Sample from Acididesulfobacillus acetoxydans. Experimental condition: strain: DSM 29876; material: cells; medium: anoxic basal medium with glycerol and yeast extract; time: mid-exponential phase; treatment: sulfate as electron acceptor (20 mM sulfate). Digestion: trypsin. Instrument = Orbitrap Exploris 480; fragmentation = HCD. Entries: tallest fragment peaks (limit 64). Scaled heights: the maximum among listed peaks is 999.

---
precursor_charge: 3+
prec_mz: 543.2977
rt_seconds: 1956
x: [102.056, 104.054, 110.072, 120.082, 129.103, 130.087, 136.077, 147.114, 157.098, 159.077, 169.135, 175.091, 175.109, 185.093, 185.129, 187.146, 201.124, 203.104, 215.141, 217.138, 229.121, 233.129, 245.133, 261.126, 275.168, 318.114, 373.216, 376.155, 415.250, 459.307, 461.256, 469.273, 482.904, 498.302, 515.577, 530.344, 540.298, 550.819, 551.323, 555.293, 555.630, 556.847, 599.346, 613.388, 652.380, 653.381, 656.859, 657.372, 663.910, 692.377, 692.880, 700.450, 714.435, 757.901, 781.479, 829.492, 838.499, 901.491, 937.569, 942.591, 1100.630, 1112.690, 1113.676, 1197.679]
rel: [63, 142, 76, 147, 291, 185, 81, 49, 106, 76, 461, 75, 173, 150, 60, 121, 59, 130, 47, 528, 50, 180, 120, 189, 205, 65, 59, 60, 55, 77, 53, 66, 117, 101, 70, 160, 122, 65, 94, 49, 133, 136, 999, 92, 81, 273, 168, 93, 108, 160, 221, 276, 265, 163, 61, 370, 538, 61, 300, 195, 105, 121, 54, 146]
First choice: IMADPYVGKLAFFR
Est. probability: 0.99
Theoretical neutral mass: 1626.8592 Da | Matched intensity: 52% | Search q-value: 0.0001 | Protein match: Elongation factor G (fusA, A0A8S0W1Y7) | Protein positions: 315-328 | Taxon: Acididesulfobacillus acetoxydans | Neutral mass: 1626.871 Da
Ion assignments:
imm. M: 104.05
imm. F: 120.08
int(VG-CO): 129.10
imm. Y: 136.08
int(VG): 157.10
int(LA): 185.13
a(2)+: 217.14
int(PY-CO): 233.13
b(2)+: 245.13
int(PY): 261.13
int(MAD): 318.11
int(DPY): 376.16
y(4)+: 540.30
y(9)++: 550.82
y(10)++: 599.35
y(5)+: 653.38
y(11)++: 656.86
y(12)++: 692.38
y(12)++ M+1: 692.88
y(13)++: 757.90
y(6)+: 781.48
y(7)+: 838.50
y(8)+: 937.57
y(9)+: 1100.63
y(10)+: 1197.68
Another precursor seems to contribute: TTTTLGLIEGLAVRGK (3+, m/z 543.99): y(1)+ 147.11, b(2)+ 203.10, y(4)+ 459.31, y(5)+ 530.34, y(7)+ 700.45, y(8)+ 829.49, y(11)+ 1112.69